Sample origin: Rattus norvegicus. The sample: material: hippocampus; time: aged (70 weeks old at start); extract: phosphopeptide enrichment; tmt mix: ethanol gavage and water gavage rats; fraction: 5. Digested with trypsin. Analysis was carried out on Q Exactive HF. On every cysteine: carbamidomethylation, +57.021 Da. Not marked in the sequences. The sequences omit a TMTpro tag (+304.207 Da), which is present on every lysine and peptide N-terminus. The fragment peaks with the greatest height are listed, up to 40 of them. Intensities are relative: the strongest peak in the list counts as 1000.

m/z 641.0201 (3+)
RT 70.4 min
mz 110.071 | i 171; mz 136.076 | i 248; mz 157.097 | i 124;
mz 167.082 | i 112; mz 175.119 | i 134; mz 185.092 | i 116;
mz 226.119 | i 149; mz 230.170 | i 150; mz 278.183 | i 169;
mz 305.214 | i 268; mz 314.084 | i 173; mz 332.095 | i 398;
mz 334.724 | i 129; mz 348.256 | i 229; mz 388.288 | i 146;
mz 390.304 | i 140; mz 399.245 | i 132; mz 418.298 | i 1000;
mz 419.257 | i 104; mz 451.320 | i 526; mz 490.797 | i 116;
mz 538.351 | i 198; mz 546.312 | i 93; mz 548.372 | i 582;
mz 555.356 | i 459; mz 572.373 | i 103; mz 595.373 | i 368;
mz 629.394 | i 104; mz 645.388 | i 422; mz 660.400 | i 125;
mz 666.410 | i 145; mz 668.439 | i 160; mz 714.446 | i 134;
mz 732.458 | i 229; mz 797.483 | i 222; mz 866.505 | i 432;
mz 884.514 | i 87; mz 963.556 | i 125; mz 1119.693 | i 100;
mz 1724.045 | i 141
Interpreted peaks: 110.071 (immonium H), 157.097 (int PS-CO), 167.082 (int PS-H2O), 185.092 (int PS), 226.119 (int PQ), 278.183 (b2++), 305.214 (intact tag), 334.724 (b3++), 390.304 (a1), 399.245 (b4++), 418.298 (b1), 451.320 (y1), 546.312 (b7-H3PO4++), 548.372 (y2), 555.356 (b2), 668.439 (b3), 714.446 (y4-H2O), 732.458 (y4), 797.483 (b4), 866.505 (b5-H3PO4), 963.556 (b6-H3PO4)
Hits:
1) LHLES[Phospho]PQPSPK [85%]
2) LHLESPQPS[Phospho]PK [15%]
The site of the modification is ambiguous.
Modified residues: phosphorylation on S5; Precursor mass error: +0.9 ppm; Explained intensity: 61%; Bond coverage: 7 of 10; Organism: Rattus norvegicus; Precursor neutral mass: 1920.038 Da